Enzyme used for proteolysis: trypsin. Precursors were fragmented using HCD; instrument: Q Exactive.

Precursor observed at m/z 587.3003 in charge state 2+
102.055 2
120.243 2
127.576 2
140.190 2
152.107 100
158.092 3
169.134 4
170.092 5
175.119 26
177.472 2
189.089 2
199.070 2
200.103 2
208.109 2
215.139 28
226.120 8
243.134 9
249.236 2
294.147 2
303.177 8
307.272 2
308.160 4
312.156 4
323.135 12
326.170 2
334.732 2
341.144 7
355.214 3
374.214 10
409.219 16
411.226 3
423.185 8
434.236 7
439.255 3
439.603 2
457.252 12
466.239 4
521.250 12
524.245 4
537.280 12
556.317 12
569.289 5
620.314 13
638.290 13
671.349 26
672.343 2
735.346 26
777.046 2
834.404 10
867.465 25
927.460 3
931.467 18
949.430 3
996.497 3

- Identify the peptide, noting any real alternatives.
  LEK[+68.0262]DVM[+15.9949]AQR
Est. probability: 99%

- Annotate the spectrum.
  175.119 y1, 303.177 y2, 374.214 y3, 521.250 y4, 620.314 y5, 735.346 y6, 931.467 y7, 466.239 y7(2+), 243.134 b2, 439.255 b3, 158.092 y1-NH3, 457.252 y4-CH4SO, 556.317 y5-CH4SO, 671.349 y6-CH4SO, 867.465 y7-CH4SO, 434.236 y7-CH4SO(2+), 215.139 a2, 411.226 int. K[+68.0262]DV, 102.055 E immonium

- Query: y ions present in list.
  y1, y2, y3, y4, y5, y6 and y7.

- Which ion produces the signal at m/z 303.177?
  m/z 303.177 represents y2, namely the last 2 residues (QR), charge 1+.